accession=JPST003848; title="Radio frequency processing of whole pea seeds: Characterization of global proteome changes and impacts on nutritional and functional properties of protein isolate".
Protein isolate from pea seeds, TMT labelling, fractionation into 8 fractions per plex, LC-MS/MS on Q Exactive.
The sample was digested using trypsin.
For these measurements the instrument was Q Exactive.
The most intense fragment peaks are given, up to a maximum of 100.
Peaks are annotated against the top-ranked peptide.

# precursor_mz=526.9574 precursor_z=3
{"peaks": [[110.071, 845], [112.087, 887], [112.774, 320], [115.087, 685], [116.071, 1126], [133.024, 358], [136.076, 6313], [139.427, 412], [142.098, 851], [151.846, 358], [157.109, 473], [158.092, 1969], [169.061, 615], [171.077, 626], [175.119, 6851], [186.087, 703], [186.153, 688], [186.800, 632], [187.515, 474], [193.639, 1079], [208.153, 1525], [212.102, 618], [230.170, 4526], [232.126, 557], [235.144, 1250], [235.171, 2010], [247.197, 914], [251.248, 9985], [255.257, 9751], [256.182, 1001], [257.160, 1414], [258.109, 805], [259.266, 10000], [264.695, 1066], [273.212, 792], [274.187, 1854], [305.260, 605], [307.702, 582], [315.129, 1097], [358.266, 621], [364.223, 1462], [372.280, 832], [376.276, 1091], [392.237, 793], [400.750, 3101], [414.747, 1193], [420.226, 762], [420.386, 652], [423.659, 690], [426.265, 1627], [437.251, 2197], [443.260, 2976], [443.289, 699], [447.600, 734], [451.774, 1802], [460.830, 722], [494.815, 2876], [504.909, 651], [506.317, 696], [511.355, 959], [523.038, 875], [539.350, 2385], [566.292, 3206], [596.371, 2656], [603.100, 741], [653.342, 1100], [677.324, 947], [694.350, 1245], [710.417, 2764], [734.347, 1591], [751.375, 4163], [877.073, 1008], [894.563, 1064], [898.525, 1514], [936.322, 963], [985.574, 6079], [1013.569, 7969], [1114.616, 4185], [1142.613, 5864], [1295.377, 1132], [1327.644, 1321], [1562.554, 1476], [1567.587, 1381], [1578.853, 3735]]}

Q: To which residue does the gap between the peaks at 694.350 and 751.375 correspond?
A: Observed 57.025, residue mass 57.021, matched to glycine (G).

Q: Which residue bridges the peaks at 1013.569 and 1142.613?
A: gap=129.044; residue=glutamate (E); residue mass=129.043

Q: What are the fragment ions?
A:
imm R-NH3	112.087
imm Y	136.076
y1-H2O	157.109
y1-NH3	158.092
y1	175.119
b1 2+	193.639
cleaved tag	230.170
y2-NH3	257.160
y2	274.187
internal GQE	315.129
b5 2+	364.223
b6 2+	414.747
y3-NH3	420.226
b2-NH3	426.265
y3	437.251
b7 2+	443.260
b2	443.289
b3-NH3	539.350
y4	566.292
b4-NH3	596.371
b10 2+	653.342
y5-NH3	677.324
y5	694.350
b5-NH3	710.417
y6-NH3	734.347
y6	751.375
a8	985.574
b8	1013.569
a9	1114.616
b9	1142.613
p	1578.853

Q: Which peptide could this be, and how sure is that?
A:
  [TMT6plex]-RGIGNTGQEYVR [very strong, 99%]

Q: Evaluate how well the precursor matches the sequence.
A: Calculation gives m/z 526.9565, hence an error of +1.7 ppm.

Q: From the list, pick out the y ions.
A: y1, y2, y3, y4, y5 and y6.